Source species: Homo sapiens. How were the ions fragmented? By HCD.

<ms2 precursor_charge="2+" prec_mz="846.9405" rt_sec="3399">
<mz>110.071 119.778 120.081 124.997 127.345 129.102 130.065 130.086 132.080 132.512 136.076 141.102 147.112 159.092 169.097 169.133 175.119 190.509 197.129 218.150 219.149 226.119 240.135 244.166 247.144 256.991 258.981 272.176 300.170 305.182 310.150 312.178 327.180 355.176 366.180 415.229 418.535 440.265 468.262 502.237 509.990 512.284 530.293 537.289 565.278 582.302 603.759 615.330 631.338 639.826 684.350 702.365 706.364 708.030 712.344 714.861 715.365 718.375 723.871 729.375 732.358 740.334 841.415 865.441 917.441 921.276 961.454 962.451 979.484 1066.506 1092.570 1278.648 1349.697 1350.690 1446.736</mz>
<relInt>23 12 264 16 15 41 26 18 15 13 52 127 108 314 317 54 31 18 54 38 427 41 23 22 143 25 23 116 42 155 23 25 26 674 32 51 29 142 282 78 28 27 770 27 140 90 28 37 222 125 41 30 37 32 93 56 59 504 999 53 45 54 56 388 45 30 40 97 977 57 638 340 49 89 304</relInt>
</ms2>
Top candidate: FVPAWLNFSTPQSAK (prob. 99%)
Formula: C81H117N19O21; Precursor mass error: -0.4 ppm; Cleavages seen: 11 of 14; Neutral mass: 1691.866 Da
Peak annotations: 723.871 -> y13++; 979.484 -> y9; 530.293 -> y5; 355.176 -> PAW internal; 1092.570 -> y10; 718.375 -> y7; 219.149 -> a2; 865.441 -> y8; 1278.648 -> y11; 169.097 -> PA internal; 159.092 -> immonium W; 1446.736 -> y13; 468.262 -> PAWL internal; 120.081 -> immonium F; 631.338 -> y6; 305.182 -> y3; 247.144 -> b2; 141.102 -> PA-CO internal; 639.826 -> y11++; 272.176 -> WL-CO internal; 147.112 -> y1; 962.451 -> y9-NH3; 582.302 -> PAWLN internal; 715.365 -> y13-NH3++; 714.861 -> y13-H2O++; 197.129 -> VP internal; 169.133 -> VP-CO internal; 729.375 -> PAWLNF internal; 415.229 -> b4; 300.170 -> WL internal; 129.102 -> y1-H2O; 226.119 -> PQ internal; 218.150 -> y2; 512.284 -> y5-H2O; 130.086 -> y1-NH3